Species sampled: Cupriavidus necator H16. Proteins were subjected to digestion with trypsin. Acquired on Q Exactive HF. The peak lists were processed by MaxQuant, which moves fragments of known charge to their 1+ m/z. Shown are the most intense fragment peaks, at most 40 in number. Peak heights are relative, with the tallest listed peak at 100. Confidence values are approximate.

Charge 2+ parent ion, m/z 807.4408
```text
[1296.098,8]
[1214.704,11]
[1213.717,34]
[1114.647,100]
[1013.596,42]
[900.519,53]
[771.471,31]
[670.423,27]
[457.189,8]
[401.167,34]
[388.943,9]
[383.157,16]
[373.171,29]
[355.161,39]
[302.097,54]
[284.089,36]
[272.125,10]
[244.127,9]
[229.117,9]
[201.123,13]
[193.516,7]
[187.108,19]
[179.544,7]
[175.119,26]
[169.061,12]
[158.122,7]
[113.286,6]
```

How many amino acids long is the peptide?
15 residues.

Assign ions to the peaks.
175.119: y(1) +R, 670.423: y(6), 771.471: y(7) +T, 900.519: y(8) +E, 1013.596: y(9) +L, 1114.647: y(10) +T, 1213.717: y(11) +V, 302.097: b(3) +EGD, 401.167: b(4) +V, 169.061: b(2)-H2O, 284.089: b(3)-H2O, 383.157: b(4)-H2O, 373.171: a(4), 201.123: int. VT, 272.125: int. GDV

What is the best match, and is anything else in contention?
EGDVVTLETPALTLR (prob. 99%)

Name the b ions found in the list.
b3 and b4.